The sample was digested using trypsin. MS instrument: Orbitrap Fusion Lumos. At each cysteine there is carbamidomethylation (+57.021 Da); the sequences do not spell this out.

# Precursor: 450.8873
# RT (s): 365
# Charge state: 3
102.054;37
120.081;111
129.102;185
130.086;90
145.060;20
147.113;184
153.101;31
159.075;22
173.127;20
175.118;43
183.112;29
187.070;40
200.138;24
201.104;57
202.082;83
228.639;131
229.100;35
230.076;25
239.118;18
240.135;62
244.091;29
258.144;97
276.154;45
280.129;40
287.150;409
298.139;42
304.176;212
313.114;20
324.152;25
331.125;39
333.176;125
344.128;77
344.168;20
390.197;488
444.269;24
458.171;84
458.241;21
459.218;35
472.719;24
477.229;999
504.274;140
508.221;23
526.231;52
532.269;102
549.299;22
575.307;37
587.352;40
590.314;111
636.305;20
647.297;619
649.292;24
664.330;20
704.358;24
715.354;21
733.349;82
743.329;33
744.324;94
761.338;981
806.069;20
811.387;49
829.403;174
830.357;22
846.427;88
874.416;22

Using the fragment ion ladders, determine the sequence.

Neutral precursor mass: 1349.640 Da, from m/z 450.8873 at charge 3+.

Beginning at water plus a proton (19.018), read the y ions from the C-terminus:
y1 147.113: +128.095 = K
y2 276.154: +129.041 = E
y3 333.176: +57.022 = G
y4 390.197: +57.021 = G
y5 477.229: +87.032 = S
y6 590.314: +113.085 = L/I
y7 704.358: +114.044 = N
What is left from the last y ion to MH+: 646.29 = a gap of unknown composition

b ions read from the N-terminal end; the starting point is a proton (1.007):
b2 304.176: +303.169 = a mass that would fit F + R
b4 532.269: +228.093 = a mass that would fit D + L/I, or E + V, or M + P, or N + N
b5 647.297: +115.028 = D
b6 761.338: +114.041 = N
b7 874.416: +113.078 = L/I

Result: (303.169 Da)(228.093 Da)DNLSGGEK, incomplete where a mass is shown. I and L are not distinguished.

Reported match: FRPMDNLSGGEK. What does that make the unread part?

303.169 = FR (calculated 303.170)
228.093 = PM (calculated 228.093)
Peptide mass: 1349.640 Da (calculated).

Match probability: 99%
Annotated peaks: y1 at 147.113, y2 at 276.154, y3 at 333.176, y4 at 390.197, y5 at 477.229, y5++ at 239.118, y6 at 590.314, y7 at 704.358, b2 at 304.176, b4 at 532.269, b5 at 647.297, b5++ at 324.152, b6 at 761.338, b7 at 874.416, y1-H2O at 129.102, y1-NH3 at 130.086, y2-H2O at 258.144, y5-H2O at 459.218, y7-NH3++ at 344.168, b2-NH3 at 287.150, b6-H2O at 743.329, b8-NH3++ at 472.719, a4 at 504.274, a7 at 846.427, int(SG) at 145.060, int(GE-CO) at 159.075, int(GE) at 187.070, int(PM-CO) at 201.104, int(SGG) at 202.082, int(PM) at 229.100, int(DN) at 230.076, int(GGE) at 244.091, int(SGGE) at 331.125, int(PMD) at 344.128, int(PMDN) at 458.171, E immonium at 102.054, F immonium at 120.081